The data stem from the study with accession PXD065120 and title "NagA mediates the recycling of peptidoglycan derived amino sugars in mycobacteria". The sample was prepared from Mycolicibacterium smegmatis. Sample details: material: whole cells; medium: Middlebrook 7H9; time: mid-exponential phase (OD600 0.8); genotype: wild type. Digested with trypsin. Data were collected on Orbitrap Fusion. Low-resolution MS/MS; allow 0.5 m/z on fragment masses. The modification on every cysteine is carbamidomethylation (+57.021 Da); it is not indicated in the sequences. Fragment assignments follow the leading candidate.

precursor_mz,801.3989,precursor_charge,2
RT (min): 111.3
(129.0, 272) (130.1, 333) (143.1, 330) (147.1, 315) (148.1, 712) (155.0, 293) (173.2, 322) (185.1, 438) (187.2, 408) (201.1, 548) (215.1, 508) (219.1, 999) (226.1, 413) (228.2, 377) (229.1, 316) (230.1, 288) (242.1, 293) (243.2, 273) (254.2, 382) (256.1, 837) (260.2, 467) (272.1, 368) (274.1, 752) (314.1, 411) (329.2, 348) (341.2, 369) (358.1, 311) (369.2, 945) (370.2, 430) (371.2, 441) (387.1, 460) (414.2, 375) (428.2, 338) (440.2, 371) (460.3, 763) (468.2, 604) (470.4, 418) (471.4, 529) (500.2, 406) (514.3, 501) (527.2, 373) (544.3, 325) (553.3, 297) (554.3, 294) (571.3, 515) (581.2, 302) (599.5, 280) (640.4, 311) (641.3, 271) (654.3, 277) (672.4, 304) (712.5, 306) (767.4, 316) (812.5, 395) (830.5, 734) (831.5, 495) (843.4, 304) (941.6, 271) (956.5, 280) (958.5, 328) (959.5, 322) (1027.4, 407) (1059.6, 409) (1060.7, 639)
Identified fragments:
y1 148.1
a2 173.2
b2 201.1
y2 219.1
b3-H2O 254.2
b3 272.1
b4-H2O 369.2
b4 387.1
b5-H2O 468.2
b6 599.5
b8 843.4
b9 956.5
b10 1027.4
Likeliest peptide: EAADVIDELAAATIAE (confidence 99%)
PTMs: none; Formula: C68H112N16O28; Calculated monoisotopic mass: 1600.7832 Da; Matched intensity: 24%; Backbone bonds with an ion: 9 of 15; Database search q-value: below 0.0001; Protein match: Putative glutamate--cysteine ligase 2-3 (MSMEG_5590, A0R3T8); Taxon: Mycolicibacterium smegmatis; Neutral mass: 1600.783 Da; Order not shown by the fragments: E1-A2, V5-I6, D7-E8, A11-I14